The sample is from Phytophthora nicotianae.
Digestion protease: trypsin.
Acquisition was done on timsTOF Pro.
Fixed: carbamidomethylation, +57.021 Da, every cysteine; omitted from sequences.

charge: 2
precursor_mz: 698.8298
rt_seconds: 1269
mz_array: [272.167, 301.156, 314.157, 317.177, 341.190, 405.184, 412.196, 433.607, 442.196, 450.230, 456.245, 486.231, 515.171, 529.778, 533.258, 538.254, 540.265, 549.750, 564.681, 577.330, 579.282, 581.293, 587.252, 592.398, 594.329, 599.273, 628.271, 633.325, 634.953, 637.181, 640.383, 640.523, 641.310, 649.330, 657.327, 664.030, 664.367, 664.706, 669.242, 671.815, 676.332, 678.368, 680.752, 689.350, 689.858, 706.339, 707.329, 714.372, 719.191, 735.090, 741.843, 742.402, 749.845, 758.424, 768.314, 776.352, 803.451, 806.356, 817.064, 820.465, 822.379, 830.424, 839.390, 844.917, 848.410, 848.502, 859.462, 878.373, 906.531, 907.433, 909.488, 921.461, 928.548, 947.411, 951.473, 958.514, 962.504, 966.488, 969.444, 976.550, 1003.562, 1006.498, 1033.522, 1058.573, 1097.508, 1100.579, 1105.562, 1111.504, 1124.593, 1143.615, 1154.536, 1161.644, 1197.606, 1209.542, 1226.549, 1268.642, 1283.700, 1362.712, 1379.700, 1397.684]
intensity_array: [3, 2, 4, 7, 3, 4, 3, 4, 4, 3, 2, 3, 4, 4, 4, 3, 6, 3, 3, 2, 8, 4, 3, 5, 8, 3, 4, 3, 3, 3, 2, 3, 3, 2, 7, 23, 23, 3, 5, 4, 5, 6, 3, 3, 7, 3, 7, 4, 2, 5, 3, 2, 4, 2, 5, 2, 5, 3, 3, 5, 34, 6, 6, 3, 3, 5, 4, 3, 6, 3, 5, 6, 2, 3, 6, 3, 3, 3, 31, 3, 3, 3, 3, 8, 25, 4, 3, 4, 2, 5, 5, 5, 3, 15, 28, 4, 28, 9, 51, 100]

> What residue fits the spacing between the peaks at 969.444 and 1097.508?
The separation is 128.064, consistent with glutamine (Q) at residue mass 128.059.

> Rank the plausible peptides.
AVEQFDQEFQR
Assignment confidence: high, 99%

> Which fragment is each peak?
579.282 -> y4, 689.350 -> y5-18, 822.379 -> y6, 947.411 -> b8, 969.444 -> y7, 1097.508 -> y8, 1226.549 -> y9

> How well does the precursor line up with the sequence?
theoretical_mz=698.8282; error=+2.3 ppm.

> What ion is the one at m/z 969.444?
m/z 969.444, ion y7, the last 7 residues (FDQEFQR), charge 1+.

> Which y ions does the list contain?
y4, y6, y7, y8 and y9.